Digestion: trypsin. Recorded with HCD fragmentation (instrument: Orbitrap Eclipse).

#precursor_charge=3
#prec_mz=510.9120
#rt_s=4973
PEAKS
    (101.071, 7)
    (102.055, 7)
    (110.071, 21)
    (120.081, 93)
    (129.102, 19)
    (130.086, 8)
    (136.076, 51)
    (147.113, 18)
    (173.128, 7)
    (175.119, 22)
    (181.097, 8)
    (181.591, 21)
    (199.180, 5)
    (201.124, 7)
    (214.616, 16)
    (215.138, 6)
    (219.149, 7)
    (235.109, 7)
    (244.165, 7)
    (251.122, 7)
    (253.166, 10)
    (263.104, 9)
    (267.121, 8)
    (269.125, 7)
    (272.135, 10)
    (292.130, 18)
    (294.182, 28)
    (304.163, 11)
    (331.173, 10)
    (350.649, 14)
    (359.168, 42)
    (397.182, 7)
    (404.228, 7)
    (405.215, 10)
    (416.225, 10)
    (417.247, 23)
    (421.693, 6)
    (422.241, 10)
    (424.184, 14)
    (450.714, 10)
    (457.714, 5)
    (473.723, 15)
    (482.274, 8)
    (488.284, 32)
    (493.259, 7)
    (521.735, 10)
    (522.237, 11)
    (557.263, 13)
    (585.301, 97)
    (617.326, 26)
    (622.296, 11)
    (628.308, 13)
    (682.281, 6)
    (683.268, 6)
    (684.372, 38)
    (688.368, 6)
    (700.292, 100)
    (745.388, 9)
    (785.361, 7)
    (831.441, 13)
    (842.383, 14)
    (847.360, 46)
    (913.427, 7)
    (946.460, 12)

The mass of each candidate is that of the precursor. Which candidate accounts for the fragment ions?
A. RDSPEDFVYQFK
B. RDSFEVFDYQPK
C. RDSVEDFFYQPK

Option A. Tally of matched b and y ions: 15 for A, 4 for B and 4 for C.

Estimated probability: 99%
Matched peaks: imm. Q at 101.071; imm. E at 102.055; imm. F at 120.081; y1-H2O at 129.102; y1-NH3 at 130.086; imm. Y at 136.076; y1 at 147.113; internal DF-CO at 235.109; internal DF at 263.104; b2 at 272.135; internal YQ at 292.130; y2 at 294.182; a3 at 331.173; b6^2 at 350.649; b3 at 359.168; y3-H2O at 404.228; y3-NH3 at 405.215; y6^2 at 416.225; y3 at 422.241; b7^2 at 424.184; b8^2 at 473.723; y4 at 585.301; b6-H2O at 682.281; b6-NH3 at 683.268; y5 at 684.372; b6 at 700.292; y6 at 831.441; b7 at 847.360; y7 at 946.460